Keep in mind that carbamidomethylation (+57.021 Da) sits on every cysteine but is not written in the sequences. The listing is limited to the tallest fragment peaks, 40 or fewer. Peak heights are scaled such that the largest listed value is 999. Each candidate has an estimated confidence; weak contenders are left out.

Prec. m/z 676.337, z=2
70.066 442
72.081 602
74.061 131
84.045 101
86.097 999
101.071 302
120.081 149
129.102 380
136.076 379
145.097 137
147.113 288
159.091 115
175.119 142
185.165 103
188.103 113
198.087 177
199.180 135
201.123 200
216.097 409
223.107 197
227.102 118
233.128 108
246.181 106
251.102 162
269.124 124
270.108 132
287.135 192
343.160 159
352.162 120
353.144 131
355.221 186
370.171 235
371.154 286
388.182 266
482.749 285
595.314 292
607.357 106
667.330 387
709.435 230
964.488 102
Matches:
1. QSATPEMFATLR | fairly high
Intensity explained: 56%
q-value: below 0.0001
Protein: Phosphomannomutase (CNAG_05351, J9VWB9)
Protein's organism: Cryptococcus neoformans
Precursor neutral mass: 1350.659 Da
Order not fixed by the main ion series: Q1-S2, P5-M7, F8-L11
Assigned peaks: 70.066 [imm. P] | 74.061 [imm. T] | 84.045 [imm. E-H2O] | 86.097 [imm. L/I] | 101.071 [a1] | 120.081 [imm. F] | 175.119 [y1] | 188.103 [a2] | 198.087 [b2-H2O] | 216.097 [b2] | 227.102 [int. PE] | 269.124 [b3-H2O] | 270.108 [b3-NH3] | 287.135 [b3] | 370.171 [b4-H2O] | 371.154 [b4-NH3] | 388.182 [b4] | 482.749 [y8++] | 607.357 [y5] | 667.330 [prec-H2O++] | 964.488 [y8]

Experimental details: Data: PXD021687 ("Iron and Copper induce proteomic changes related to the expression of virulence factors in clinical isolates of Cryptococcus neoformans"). The specimen is from Cryptococcus neoformans VNI. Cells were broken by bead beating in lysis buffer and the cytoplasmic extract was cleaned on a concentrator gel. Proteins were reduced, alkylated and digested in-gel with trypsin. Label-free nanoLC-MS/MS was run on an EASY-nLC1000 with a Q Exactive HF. Sample details: strain: clinical isolate 2807 (VNI); material: cytoplasmic protein extract of yeast cells; medium: minimal medium. Cleavage enzyme: trypsin. Spectra from Q Exactive HF.